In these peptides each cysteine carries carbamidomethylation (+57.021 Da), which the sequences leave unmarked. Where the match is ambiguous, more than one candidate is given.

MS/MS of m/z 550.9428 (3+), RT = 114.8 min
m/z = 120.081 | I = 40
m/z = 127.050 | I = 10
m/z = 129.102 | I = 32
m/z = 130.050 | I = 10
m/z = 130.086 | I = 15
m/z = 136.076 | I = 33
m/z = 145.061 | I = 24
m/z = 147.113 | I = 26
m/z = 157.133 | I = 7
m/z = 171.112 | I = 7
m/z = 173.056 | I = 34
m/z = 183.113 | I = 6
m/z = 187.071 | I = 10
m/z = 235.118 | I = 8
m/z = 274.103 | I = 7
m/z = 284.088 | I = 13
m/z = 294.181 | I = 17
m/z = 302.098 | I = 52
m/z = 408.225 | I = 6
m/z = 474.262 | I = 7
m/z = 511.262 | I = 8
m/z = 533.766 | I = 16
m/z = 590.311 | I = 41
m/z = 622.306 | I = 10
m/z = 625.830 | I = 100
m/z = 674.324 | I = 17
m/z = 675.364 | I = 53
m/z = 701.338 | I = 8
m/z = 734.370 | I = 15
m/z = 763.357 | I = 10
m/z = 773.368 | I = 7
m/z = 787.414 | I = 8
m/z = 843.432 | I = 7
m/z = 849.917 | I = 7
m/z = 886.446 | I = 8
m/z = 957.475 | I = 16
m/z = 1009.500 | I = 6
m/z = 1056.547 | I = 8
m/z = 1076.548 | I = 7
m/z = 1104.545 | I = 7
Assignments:
625.830: y10^2
675.364: y11^2
302.098: b3
590.311: y9^2
120.081: immonium F
173.056: b2
129.102: y1-18
147.113: y1
145.061: a2
294.181: y2
533.766: y8^2
130.086: y1-17
284.088: b3-18
763.357: y6
187.071: int. GE
622.306: b11^2
274.103: a3
171.112: int. VA
408.225: y3
Proposed peptide: DGEVALFRPEENFK (0.99)
Modifications: none
Bond coverage: 9 of 13
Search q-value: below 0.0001
Protein: Probable branched-chain-amino-acid aminotransferase (ilvE, P63512)
Neutral mass: 1649.807 Da

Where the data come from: Sample: Staphylococcus aureus. Conditions of this sample: material: cytoplasmic proteins; method: label-free nanoLC-MS/MS. Digestion enzyme: trypsin.